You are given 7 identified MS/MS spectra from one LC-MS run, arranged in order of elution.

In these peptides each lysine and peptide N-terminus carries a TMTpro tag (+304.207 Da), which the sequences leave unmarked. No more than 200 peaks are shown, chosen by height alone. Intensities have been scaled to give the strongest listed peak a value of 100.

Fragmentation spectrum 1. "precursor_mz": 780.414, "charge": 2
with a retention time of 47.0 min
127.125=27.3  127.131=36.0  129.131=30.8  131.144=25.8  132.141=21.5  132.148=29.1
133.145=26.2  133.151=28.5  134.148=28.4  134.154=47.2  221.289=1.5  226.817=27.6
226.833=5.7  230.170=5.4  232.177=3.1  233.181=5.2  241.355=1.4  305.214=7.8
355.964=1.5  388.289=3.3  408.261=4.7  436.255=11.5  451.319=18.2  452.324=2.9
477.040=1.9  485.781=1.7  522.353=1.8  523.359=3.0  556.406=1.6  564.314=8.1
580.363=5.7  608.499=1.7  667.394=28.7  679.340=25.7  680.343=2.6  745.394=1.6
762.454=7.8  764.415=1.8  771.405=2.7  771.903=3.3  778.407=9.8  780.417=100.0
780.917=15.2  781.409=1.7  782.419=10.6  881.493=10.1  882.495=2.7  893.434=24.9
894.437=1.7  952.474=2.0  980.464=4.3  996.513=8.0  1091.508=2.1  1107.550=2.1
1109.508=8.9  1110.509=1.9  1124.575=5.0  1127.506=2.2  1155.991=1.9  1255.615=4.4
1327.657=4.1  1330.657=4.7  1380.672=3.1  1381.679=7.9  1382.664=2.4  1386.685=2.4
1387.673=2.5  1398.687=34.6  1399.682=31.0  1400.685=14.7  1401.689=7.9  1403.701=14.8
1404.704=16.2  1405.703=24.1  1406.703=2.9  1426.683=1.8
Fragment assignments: 451.319 -> y1 | 580.363 -> y2 | 667.394 -> y3 | 782.419 -> y4 | 881.493 -> y5 | 996.513 -> y6 | 1124.575 -> y7 | 436.255 -> b1 | 564.314 -> b2 | 679.340 -> b3 | 778.407 -> b4 | 893.434 -> b5 | 980.464 -> b6 | 1109.508 -> b7 | 764.415 -> y4-H2O | 1107.550 -> y7-NH3 | 1091.508 -> b7-H2O | 408.261 -> a1 | 952.474 -> a6 | 771.405 -> parent-H2O^2+ | 771.903 -> parent-NH3^2+ | 780.417 -> parent^2+ | 305.214 -> tag ion | 127.125 -> reporter ion | 127.131 -> reporter ion | 129.131 -> reporter ion | 131.144 -> reporter ion | 132.141 -> reporter ion | 132.148 -> reporter ion | 133.145 -> reporter ion | 133.151 -> reporter ion | 134.148 -> reporter ion | 134.154 -> reporter ion | 452.324 -> y1 isotope | 680.343 -> b3 isotope | 780.917 -> parent^2+ isotope | 882.495 -> y5 isotope | 894.437 -> b5 isotope | 1110.509 -> b7 isotope
Proposed peptide: MQDVDSEK, 0.99
Mods: only the fixed ones; Formula: C53[13C]14H112N12[15N]4O23S; Bonds covered: 7 of 7; Order taken from the database: none

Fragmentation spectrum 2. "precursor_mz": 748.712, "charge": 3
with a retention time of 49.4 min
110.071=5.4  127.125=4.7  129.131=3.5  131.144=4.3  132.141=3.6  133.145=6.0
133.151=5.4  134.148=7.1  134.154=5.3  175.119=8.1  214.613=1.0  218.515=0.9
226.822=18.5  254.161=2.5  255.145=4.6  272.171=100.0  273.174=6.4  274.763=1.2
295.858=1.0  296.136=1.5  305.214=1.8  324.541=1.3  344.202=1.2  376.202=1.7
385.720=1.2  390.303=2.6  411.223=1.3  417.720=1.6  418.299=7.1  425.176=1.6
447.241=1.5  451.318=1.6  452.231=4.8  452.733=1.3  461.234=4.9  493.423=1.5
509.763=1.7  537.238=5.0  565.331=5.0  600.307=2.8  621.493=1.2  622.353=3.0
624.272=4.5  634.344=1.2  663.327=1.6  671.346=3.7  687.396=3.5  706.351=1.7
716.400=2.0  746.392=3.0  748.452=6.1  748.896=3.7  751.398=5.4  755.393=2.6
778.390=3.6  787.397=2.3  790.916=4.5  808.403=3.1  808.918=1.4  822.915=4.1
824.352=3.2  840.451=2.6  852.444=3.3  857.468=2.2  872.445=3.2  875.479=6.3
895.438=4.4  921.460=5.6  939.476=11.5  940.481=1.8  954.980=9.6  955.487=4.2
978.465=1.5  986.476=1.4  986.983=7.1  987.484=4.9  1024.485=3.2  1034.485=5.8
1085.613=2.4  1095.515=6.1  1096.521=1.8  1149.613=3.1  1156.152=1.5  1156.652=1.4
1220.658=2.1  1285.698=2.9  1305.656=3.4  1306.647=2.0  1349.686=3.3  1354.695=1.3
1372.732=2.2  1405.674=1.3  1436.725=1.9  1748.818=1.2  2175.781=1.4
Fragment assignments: 175.119 -> y1 | 272.171 -> y2 | 600.307 -> y5 | 671.346 -> y6 | 808.403 -> y7 | 895.438 -> y8 | 1024.485 -> y9 | 1095.515 -> y10 | 1305.656 -> y12 | 418.299 -> b1 | 565.331 -> b2 | 622.353 -> b3 | 751.398 -> b4 | 852.444 -> b5 | 939.476 -> b6 | 1149.613 -> b8 | 1220.658 -> b9 | 1349.686 -> b10 | 1436.725 -> b11 | 787.397 -> b12^2+ | 822.915 -> b13^2+ | 872.445 -> b14^2+ | 986.983 -> b16^2+ | 254.161 -> y2-H2O | 255.145 -> y2-NH3 | 687.396 -> b4-CH4SO | 875.479 -> b6-CH4SO | 921.460 -> b6-H2O | 1085.613 -> b8-CH4SO | 1156.652 -> b9-CH4SO | 1285.698 -> b10-CH4SO | 1372.732 -> b11-CH4SO | 778.390 -> b12-H2O^2+ | 978.465 -> b16-NH3^2+ | 390.303 -> a1 | 296.136 -> SHA internal | 411.223 -> PIAE internal | 425.176 -> AESH internal | 110.071 -> imm H | 305.214 -> tag ion | 127.125 -> reporter ion | 129.131 -> reporter ion | 131.144 -> reporter ion | 132.141 -> reporter ion | 133.145 -> reporter ion | 133.151 -> reporter ion | 134.148 -> reporter ion | 134.154 -> reporter ion | 273.174 -> y2 isotope | 940.481 -> b6 isotope | 987.484 -> b16^2+ isotope | 1096.521 -> y10 isotope
Proposed peptide: LM[Oxidation]GETSPIAESHAVNDPR, 0.99
Mods: oxidation on M2; Formula: C88[13C]7H155N25[15N]2O33S; Bonds covered: 15 of 17; Order taken from the database: P7-I8, N15-D16

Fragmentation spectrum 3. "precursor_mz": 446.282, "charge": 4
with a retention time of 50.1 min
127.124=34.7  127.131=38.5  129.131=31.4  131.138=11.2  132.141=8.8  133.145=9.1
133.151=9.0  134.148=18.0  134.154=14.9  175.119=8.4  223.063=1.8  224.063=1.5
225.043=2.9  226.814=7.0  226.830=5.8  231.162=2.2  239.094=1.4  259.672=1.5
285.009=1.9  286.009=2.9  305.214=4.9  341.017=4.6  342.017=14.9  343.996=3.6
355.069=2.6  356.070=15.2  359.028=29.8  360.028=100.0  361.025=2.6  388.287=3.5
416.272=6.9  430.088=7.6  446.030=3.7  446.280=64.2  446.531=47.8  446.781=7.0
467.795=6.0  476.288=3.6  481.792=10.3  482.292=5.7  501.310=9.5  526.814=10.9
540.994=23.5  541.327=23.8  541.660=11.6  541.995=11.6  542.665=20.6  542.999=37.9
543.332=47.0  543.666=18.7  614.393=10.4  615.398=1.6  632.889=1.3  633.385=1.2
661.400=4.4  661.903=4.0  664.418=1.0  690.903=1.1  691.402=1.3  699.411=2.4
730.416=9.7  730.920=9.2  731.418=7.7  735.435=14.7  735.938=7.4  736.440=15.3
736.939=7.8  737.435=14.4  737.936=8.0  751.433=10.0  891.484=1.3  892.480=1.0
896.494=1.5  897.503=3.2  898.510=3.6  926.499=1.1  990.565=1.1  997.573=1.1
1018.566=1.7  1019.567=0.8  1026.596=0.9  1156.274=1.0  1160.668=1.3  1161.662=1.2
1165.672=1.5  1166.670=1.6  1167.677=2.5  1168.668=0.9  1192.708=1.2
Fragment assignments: 175.119 -> y1 | 476.288 -> y5^2+ | 526.814 -> y6^2+ | 632.889 -> y8^2+ | 661.400 -> y9^2+ | 231.162 -> b1^2+ | 259.672 -> b2^2+ | 416.272 -> b5^2+ | 481.792 -> b6^2+ | 501.310 -> b2-NH3 | 614.393 -> b3-NH3 | 446.280 -> parent^4+ | 305.214 -> tag ion | 127.124 -> reporter ion | 127.131 -> reporter ion | 129.131 -> reporter ion | 131.138 -> reporter ion | 132.141 -> reporter ion | 133.145 -> reporter ion | 133.151 -> reporter ion | 134.148 -> reporter ion | 134.154 -> reporter ion | 446.531 -> parent^4+ isotope | 446.781 -> parent^4+ 2nd isotope | 482.292 -> b6^2+ isotope | 615.398 -> b3-NH3 isotope | 633.385 -> y8^2+ isotope | 661.903 -> y9^2+ isotope
Proposed peptide: RGLVTMVNKR, 0.90
Mods: only the fixed ones; Formula: C65[13C]14H142N20[15N]4O19S; Bonds covered: 6 of 9; Order taken from the database: L3-V4, V7-K9

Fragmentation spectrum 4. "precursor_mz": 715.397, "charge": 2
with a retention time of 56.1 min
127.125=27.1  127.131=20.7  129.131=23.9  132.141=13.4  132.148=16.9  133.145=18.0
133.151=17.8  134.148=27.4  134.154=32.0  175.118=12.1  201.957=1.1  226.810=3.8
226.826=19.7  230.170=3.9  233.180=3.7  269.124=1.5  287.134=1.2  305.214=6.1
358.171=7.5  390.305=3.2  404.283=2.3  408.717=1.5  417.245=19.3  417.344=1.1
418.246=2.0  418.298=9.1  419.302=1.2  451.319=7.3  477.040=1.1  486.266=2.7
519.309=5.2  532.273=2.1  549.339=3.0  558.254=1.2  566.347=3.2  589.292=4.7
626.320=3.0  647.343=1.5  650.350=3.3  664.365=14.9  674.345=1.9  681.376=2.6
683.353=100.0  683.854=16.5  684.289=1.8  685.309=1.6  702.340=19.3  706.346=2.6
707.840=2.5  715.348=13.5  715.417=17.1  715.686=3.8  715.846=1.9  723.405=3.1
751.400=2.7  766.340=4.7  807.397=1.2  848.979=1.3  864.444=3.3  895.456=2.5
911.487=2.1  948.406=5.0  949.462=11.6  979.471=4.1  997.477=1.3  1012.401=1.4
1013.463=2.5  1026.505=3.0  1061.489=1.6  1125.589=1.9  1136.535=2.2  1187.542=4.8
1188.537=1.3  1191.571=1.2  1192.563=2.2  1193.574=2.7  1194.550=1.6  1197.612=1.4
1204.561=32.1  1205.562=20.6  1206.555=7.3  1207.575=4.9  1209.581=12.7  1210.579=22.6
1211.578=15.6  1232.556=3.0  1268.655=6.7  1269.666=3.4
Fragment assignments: 451.319 -> y1 | 566.347 -> y2 | 681.376 -> y3 | 911.487 -> y5 | 1026.505 -> y6 | 404.283 -> b1 | 519.309 -> b2 | 650.350 -> b3 | 864.444 -> b5 | 979.471 -> b6 | 305.214 -> tag ion | 127.125 -> reporter ion | 127.131 -> reporter ion | 129.131 -> reporter ion | 132.141 -> reporter ion | 132.148 -> reporter ion | 133.145 -> reporter ion | 133.151 -> reporter ion | 134.148 -> reporter ion | 134.154 -> reporter ion
Proposed peptide: VDMVDDK, 0.90
Mods: only the fixed ones; Formula: C49[13C]14H106N10[15N]4O20S; Bonds covered: 6 of 6; Order taken from the database: none
Probably mixed in: LMDSM[Oxidation]DLER [z=2] - 175.118 -> y1 | 417.245 -> y3 | 532.273 -> y4 | 549.339 -> b2 | 664.365 -> b3 | 751.400 -> b4 | 766.340 -> y6 | 1012.401 -> y8 | 1013.463 -> b6

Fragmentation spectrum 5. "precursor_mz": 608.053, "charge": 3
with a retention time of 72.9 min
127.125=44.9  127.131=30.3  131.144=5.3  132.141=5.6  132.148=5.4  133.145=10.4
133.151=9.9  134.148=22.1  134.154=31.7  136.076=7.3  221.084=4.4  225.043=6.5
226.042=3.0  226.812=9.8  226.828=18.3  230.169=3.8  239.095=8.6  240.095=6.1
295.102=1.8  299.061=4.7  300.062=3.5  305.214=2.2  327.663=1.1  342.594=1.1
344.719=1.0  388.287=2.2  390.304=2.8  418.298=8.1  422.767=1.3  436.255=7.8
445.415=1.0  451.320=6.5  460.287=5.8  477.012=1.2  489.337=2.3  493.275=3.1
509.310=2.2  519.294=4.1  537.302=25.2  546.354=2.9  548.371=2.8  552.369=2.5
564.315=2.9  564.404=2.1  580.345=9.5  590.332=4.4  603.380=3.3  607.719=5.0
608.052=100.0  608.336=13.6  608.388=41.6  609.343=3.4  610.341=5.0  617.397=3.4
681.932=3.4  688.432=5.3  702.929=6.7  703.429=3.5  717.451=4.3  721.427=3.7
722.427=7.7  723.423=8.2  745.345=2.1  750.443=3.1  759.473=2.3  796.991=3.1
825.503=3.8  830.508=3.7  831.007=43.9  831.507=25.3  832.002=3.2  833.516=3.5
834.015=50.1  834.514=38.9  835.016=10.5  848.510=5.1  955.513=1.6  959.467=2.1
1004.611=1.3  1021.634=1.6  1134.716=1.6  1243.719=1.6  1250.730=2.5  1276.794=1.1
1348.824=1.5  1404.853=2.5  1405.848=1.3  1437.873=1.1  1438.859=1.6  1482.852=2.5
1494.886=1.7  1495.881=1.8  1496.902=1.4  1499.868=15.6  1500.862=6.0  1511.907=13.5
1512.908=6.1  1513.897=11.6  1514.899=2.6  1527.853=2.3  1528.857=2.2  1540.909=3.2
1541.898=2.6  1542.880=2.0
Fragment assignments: 460.287 -> y4 | 1021.634 -> y6 | 1134.716 -> y7 | 603.380 -> y8^2+ | 1276.794 -> y9 | 1404.853 -> y11 | 702.929 -> y11^2+ | 418.298 -> b1 | 546.354 -> b3 | 617.397 -> b4 | 688.432 -> b5 | 681.932 -> b8^2+ | 717.451 -> b9^2+ | 1004.611 -> y6-NH3 | 390.304 -> a1 | 608.052 -> parent^3+ | 305.214 -> tag ion | 127.125 -> reporter ion | 127.131 -> reporter ion | 131.144 -> reporter ion | 132.141 -> reporter ion | 132.148 -> reporter ion | 133.145 -> reporter ion | 133.151 -> reporter ion | 134.148 -> reporter ion | 134.154 -> reporter ion | 608.388 -> parent^3+ isotope | 703.429 -> y11^2+ isotope | 1405.848 -> y11 isotope
Proposed peptide: LGAAAIKEAITR, 0.90
Mods: only the fixed ones; Formula: C69[13C]14H146N18[15N]4O22; Bonds covered: 7 of 11; Order taken from the database: G2-A3, K7-E8, I10-R12

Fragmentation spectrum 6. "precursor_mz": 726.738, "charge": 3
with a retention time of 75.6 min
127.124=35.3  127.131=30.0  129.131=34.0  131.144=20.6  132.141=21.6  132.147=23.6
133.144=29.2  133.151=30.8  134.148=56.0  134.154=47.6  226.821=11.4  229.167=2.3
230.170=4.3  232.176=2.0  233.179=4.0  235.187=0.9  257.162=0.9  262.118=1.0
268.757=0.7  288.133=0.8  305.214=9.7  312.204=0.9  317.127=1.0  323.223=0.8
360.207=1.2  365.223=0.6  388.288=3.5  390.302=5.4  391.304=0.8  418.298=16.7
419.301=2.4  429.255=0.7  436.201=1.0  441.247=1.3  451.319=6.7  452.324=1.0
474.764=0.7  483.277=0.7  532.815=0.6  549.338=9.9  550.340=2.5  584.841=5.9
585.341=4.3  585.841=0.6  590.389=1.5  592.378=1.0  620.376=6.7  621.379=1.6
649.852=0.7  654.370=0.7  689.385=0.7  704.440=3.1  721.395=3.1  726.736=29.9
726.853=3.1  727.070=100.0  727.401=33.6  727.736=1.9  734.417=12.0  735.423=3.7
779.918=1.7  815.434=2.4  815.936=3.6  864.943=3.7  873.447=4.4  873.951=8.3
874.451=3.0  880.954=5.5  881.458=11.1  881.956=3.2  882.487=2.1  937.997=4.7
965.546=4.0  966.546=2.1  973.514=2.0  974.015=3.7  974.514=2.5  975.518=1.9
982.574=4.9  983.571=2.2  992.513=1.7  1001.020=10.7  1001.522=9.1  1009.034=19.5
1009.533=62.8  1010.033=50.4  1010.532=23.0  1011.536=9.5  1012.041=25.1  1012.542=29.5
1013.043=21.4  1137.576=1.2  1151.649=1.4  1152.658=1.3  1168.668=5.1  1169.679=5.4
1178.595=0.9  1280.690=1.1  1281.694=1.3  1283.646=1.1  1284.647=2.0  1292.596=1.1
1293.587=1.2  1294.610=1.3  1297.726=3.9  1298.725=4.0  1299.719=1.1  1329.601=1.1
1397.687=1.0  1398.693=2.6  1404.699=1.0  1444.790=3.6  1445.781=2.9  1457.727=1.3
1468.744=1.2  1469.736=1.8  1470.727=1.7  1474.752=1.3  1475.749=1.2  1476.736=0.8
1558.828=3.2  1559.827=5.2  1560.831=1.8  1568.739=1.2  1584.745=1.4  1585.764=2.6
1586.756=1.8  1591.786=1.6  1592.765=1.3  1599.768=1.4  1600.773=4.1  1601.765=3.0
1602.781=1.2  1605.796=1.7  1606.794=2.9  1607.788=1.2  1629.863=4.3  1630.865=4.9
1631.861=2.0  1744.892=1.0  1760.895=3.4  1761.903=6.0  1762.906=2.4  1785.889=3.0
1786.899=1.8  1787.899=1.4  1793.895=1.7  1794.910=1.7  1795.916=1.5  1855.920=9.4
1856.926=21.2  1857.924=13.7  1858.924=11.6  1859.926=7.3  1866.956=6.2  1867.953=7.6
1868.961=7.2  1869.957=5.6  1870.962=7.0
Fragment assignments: 451.319 -> y1 | 982.574 -> y5 | 1168.668 -> y7 | 584.841 -> y7^2+ | 1297.726 -> y8 | 1444.790 -> y9 | 1558.828 -> y10 | 779.918 -> y10^2+ | 1629.863 -> y11 | 815.434 -> y11^2+ | 1760.895 -> y12 | 880.954 -> y12^2+ | 418.298 -> b1 | 549.338 -> b2 | 620.376 -> b3 | 734.417 -> b4 | 1457.727 -> b10 | 590.389 -> y2-NH3 | 704.440 -> y3-NH3 | 965.546 -> y5-NH3 | 483.277 -> y5-NH3^2+ | 532.815 -> y6-NH3^2+ | 1151.649 -> y7-NH3 | 1280.690 -> y8-NH3 | 992.513 -> b6-H2O | 390.302 -> a1 | 592.378 -> a3 | 726.736 -> parent^3+ | 317.127 -> MAN internal | 305.214 -> tag ion | 127.124 -> reporter ion | 127.131 -> reporter ion | 129.131 -> reporter ion | 131.144 -> reporter ion | 132.141 -> reporter ion | 132.147 -> reporter ion | 133.144 -> reporter ion | 133.151 -> reporter ion | 134.148 -> reporter ion | 134.154 -> reporter ion | 391.304 -> a1 isotope | 419.301 -> b1 isotope | 452.324 -> y1 isotope | 550.340 -> b2 isotope | 585.341 -> y7^2+ isotope | 585.841 -> y7^2+ 2nd isotope | 621.379 -> b3 isotope | 735.423 -> b4 isotope | 815.936 -> y11^2+ isotope | 881.458 -> y12^2+ isotope | 881.956 -> y12^2+ 2nd isotope | 966.546 -> y5-NH3 isotope | 983.571 -> y5 isotope | 1152.658 -> y7-NH3 isotope | 1169.679 -> y7 isotope | 1281.694 -> y8-NH3 isotope | 1298.725 -> y8 isotope | 1299.719 -> y8 2nd isotope | 1559.827 -> y10 isotope | 1560.831 -> y10 2nd isotope | 1630.865 -> y11 isotope | 1631.861 -> y11 2nd isotope | 1761.903 -> y12 isotope | 1762.906 -> y12 2nd isotope
Proposed peptide: LMANFESVNFNRK, 0.99
Mods: only the fixed ones; Formula: C85[13C]14H158N22[15N]4O26S; Bonds covered: 9 of 12; Order taken from the database: S7-V8, N9-F10, N11-R12

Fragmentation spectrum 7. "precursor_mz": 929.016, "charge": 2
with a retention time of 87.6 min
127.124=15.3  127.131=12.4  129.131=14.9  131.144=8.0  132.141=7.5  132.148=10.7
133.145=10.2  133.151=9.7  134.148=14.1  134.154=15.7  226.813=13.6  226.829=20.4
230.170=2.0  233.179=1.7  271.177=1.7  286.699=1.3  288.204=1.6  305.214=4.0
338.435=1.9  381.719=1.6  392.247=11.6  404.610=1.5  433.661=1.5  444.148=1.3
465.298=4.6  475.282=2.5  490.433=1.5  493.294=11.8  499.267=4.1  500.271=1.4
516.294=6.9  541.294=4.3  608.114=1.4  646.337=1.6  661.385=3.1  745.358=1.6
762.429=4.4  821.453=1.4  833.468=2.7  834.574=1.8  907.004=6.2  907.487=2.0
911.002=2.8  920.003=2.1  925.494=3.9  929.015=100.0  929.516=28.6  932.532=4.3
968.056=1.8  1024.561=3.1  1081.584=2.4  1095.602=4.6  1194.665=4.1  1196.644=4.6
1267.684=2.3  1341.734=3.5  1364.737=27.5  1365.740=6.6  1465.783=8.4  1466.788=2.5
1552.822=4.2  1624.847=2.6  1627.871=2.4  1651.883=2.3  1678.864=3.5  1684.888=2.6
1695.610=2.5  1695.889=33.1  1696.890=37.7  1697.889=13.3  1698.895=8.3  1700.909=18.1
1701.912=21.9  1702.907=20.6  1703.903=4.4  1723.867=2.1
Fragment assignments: 288.204 -> y2 | 516.294 -> y4 | 833.468 -> y7 | 932.532 -> y8 | 1095.602 -> y9 | 1196.644 -> y10 | 1267.684 -> y11 | 1364.737 -> y12 | 1465.783 -> y13 | 392.247 -> b1 | 493.294 -> b2 | 661.385 -> b4 | 762.429 -> b5 | 925.494 -> b6 | 1024.561 -> b7 | 1081.584 -> b8 | 1194.665 -> b9 | 1341.734 -> b10 | 271.177 -> y2-NH3 | 499.267 -> y4-NH3 | 646.337 -> y5-NH3 | 475.282 -> b2-H2O | 907.487 -> b6-H2O | 465.298 -> a2 | 920.003 -> parent-H2O^2+ | 929.015 -> parent^2+ | 305.214 -> tag ion | 127.124 -> reporter ion | 127.131 -> reporter ion | 129.131 -> reporter ion | 131.144 -> reporter ion | 132.141 -> reporter ion | 132.148 -> reporter ion | 133.145 -> reporter ion | 133.151 -> reporter ion | 134.148 -> reporter ion | 134.154 -> reporter ion | 500.271 -> y4-NH3 isotope | 929.516 -> parent^2+ isotope | 1365.740 -> y12 isotope | 1466.788 -> y13 isotope
Proposed peptide: STPATYVGLFPMIR, 0.99
Mods: only the fixed ones; Formula: C80[13C]7H138N18[15N]2O22S; Bonds covered: 11 of 13; Order taken from the database: P11-M12, I13-R14

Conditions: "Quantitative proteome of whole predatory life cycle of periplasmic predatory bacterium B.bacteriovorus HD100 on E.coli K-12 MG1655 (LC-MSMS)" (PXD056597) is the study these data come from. This sample is of Bdellovibrio bacteriovorus HD100 origin. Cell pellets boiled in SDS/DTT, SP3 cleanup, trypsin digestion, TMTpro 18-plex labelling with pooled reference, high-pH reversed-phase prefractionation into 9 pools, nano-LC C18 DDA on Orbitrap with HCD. Recorded for this sample: strain: HD100 and K-12 MG1655; material: cell pellet; genotype: wild type; medium: Ca/HEPES buffer. Digestion protease: trypsin. The instrument in this experiment was Orbitrap Fusion Lumos.